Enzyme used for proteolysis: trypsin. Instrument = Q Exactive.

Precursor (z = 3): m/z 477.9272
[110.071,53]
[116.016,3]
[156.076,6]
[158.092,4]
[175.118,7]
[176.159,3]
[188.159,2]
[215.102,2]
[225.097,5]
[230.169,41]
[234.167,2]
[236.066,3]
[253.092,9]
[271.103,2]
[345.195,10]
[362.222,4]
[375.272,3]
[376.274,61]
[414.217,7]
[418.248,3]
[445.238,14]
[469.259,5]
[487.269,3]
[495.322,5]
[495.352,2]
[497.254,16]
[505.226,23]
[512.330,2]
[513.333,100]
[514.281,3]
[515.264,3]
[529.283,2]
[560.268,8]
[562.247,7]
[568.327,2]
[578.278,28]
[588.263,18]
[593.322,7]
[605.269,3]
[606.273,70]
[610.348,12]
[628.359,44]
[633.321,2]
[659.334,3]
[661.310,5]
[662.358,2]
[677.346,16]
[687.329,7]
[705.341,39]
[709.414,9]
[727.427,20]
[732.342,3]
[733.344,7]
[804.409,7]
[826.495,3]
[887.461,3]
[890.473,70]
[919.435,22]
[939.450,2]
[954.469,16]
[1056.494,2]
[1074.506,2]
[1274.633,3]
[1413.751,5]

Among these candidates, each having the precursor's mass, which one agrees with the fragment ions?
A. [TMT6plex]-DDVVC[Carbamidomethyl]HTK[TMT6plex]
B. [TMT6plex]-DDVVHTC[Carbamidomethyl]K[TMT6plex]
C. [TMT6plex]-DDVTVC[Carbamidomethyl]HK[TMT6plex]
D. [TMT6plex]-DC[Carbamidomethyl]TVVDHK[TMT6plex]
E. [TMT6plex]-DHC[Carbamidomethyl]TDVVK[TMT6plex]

D, which is [TMT6plex]-DC[Carbamidomethyl]TVVDHK[TMT6plex]. For the b and y ions, the match counts are 3 for A, 3 for B, 5 for C, 12 for D and 3 for E.

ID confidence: secure
Labelled peaks:
mz,ion
376.274,y(1)
513.333,y(2)
628.359,y(3)
727.427,y(4)
826.495,y(5)
345.195,b(1)
505.226,b(2)
606.273,b(3)
705.341,b(4)
804.409,b(5)
919.435,b(6)
1056.494,b(7)
495.322,y(2)-18
610.348,y(3)-18
709.414,y(4)-18
588.263,b(3)-18
687.329,b(4)-18
578.278,a(3)
677.346,a(4)
215.102,int(VD)
225.097,int(DH-28)
253.092,int(DH)
110.071,immonium H
230.169,intact tag